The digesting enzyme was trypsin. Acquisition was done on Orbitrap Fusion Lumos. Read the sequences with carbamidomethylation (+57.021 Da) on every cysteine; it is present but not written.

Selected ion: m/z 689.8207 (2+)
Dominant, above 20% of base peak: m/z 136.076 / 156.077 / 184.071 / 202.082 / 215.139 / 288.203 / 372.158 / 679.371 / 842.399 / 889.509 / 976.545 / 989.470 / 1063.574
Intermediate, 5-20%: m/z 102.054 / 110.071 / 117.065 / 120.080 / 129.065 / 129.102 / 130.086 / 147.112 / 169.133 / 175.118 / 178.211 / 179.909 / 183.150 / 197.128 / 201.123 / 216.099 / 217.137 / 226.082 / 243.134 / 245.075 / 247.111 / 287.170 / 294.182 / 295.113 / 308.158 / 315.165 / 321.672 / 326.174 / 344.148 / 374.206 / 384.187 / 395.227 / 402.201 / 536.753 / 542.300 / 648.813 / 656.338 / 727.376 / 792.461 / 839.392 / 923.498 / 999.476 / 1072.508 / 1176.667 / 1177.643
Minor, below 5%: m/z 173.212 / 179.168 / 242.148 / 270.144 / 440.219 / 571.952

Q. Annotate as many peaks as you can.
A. y1 +K = 147.112 | y2 +F = 294.182 | y3 +T = 395.227 | y4 +F = 542.300 | y5 +N = 656.338 | y6 +A = 727.376 | y7 +D = 842.399 | y8 +F = 989.470 | b2 +EL = 243.134 | y1-H2O = 129.102 | y1-NH3 = 130.086 | y9-CH4SO = 1072.508 | b3-H2O = 372.158 | a1 = 102.054 | a2 = 215.139 | F immonium = 120.080

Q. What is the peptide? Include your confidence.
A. ELM(+15.99)FDANFTFK 0.99

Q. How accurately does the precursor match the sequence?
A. The m/z should be 689.8210 in theory, so the error is -0.5 ppm.

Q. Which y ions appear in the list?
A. y1, y2, y3, y4, y5, y6, y7 and y8.

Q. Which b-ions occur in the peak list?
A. b2.